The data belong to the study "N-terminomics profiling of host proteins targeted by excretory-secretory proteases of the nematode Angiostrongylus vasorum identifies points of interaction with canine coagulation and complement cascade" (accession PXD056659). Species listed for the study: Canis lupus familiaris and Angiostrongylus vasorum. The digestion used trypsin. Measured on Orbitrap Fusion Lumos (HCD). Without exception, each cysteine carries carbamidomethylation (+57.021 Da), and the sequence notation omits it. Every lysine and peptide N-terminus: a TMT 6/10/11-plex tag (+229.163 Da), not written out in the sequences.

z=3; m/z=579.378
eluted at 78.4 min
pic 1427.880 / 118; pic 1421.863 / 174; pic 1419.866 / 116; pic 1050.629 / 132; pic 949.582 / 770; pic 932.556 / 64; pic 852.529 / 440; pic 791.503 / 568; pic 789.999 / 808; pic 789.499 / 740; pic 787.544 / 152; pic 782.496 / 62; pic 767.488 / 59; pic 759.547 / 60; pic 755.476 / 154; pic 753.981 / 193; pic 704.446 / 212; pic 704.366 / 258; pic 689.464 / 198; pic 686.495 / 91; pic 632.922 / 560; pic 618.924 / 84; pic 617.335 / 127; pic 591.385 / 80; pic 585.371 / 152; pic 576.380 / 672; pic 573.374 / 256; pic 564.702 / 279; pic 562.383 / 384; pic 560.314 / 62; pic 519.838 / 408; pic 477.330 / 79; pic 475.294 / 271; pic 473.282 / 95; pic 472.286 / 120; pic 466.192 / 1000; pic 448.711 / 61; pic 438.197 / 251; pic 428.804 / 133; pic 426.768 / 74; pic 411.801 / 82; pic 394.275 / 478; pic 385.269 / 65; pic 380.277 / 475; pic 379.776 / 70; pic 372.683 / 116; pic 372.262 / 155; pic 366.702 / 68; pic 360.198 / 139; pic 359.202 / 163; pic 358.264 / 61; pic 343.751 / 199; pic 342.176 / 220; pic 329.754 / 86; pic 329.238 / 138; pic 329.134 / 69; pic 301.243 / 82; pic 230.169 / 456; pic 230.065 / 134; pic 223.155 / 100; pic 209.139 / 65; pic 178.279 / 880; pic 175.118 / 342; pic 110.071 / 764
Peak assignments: 175.12 (y1 +R), 359.20 (y3 +PS), 472.29 (y4 +L), 585.37 (y5 +L), 755.48 (y7 +GI), 852.53 (y8 +P), 426.77 (y8^2), 949.58 (y9 +P), 475.29 (y9^2), 1050.63 (y10 +T), 704.45 (y11^2 +K), 329.24 (b1 +V), 686.50 (b2 +K), 343.75 (b2^2), 787.54 (b3 +T), 394.28 (b3^2), 519.84 (b6^2 +PPG), 576.38 (b7^2 +I), 632.92 (b8^2 +L), 689.46 (b9^2 +L), 342.18 (y3-17), 932.56 (y9-17), 385.27 (b3-18^2), 301.24 (a1), 759.55 (a3), 573.37 (parent-18^3), 591.39 (int. PPGILL), 230.17 (whole tag)
Rank 1: VKTPPGILLPSR 99%
Mods: only the fixed ones
Molecular formula: C75[13C]8H144N18[15N]2O19
Bonds covered: 10 of 11
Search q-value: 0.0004
Order not fixed by the main ion series: P10-S11